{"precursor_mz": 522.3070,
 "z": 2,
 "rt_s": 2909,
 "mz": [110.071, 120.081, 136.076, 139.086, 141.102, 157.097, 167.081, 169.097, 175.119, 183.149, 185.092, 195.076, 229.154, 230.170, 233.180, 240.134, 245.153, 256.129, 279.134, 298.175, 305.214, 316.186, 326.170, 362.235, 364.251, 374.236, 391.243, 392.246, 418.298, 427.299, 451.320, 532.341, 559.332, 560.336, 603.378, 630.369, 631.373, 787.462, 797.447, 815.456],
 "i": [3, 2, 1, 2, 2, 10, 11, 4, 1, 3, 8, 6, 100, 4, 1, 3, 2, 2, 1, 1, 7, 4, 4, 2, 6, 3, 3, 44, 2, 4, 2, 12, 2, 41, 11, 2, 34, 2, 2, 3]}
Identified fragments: 229.154 = y2 +PL | 316.186 = y3 +S | 392.246 = b1 +(+304.21)-S | 560.336 = b3 +PA | 631.373 = b4 +A | 815.456 = b6 +PS | 298.175 = y3-H2O | 797.447 = b6-H2O | 364.251 = a1 | 532.341 = a3 | 603.378 = a4 | 787.462 = a6 | 141.102 = internal PA-CO | 157.097 = internal PS-CO | 167.081 = internal PS-H2O | 169.097 = internal PA | 185.092 = internal PS | 240.134 = internal PAA | 256.129 = internal APS | 305.214 = whole tag
First choice: (+304.21)-SPAAPSPL
Match confidence: very strong, 98%
PTMs: a TMTpro tag on the N-terminus
Elemental formula: C41[13C]7H79N9[15N]2O14
Bond coverage: 5 of 7
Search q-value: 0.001
Source protein: SLAIN motif-containing protein 2 (SLAIN2, Q9P270)
Position in protein: 462-469
Organism: Homo sapiens
Precursor neutral mass: 1042.599 Da
Order taken from the database: P2-A3, P7-L8

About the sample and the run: Taxonomy: Homo sapiens. Time-resolved IMPRINTS-CETSA (thermal shift proteomics) study of PC3 prostate cancer cells treated with 1 mM gemfibrozil, to find proteins whose thermal stability changes over time after treatment. DMSO control and four treatment times (30 min, 2 h, 6 h, 12 h) in three biological replicates were TMT16-multiplexed per heating temperature and fractionated before LC-MS. Sample conditions: strain: PC3; fraction: 5. Enzymatic digestion was performed using trypsin. The spectra come from Q Exactive, and fragmentation was by HCD.